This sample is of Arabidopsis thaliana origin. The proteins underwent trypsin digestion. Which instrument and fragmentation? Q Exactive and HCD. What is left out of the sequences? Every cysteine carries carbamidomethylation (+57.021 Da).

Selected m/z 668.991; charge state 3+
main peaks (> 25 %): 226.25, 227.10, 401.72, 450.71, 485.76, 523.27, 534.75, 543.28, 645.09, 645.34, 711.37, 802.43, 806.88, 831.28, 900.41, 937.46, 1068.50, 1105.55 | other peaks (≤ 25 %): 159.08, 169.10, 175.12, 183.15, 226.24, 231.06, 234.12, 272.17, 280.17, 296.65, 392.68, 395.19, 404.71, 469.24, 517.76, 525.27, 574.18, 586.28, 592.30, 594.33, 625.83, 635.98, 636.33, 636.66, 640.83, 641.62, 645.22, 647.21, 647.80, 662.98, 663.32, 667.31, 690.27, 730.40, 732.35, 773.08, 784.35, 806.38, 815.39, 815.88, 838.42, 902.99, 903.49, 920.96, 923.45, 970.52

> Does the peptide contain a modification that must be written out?
Yes, this peptide carries phosphorylation on S14.

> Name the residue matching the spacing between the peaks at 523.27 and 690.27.
The gap is 167.00, which matches serine (S) with phosphorylation, residue mass 167.00.

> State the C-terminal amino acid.
That is arginine (R).

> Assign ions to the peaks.
169.10 -> internal AP; 175.12 -> y1; 227.10 -> internal PE; 231.06 -> b2; 296.65 -> y6-H3PO4 2+; 395.19 -> internal PAPE; 401.72 -> y8-H3PO4 2+; 404.71 -> b8 2+; 450.71 -> y8 2+; 469.24 -> b9 2+; 485.76 -> y10-H3PO4 2+; 517.76 -> b10 2+; 523.27 -> y5; 525.27 -> b5-H2O; 534.75 -> y10 2+; 543.28 -> b5; 592.30 -> y6-H3PO4; 636.33 -> parent-H3PO4 3+; 636.66 -> parent-H3PO4 3+ M+1; 647.80 -> y12 2+; 690.27 -> y6; 711.37 -> b7; 802.43 -> y8-H3PO4; 900.41 -> y8; 937.46 -> b9; 970.52 -> y10-H3PO4; 1068.50 -> y10; 1105.55 -> b11

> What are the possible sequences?
1. DDLKAPAPEPAPLS(+79.97)PGGHR (confidence 99%)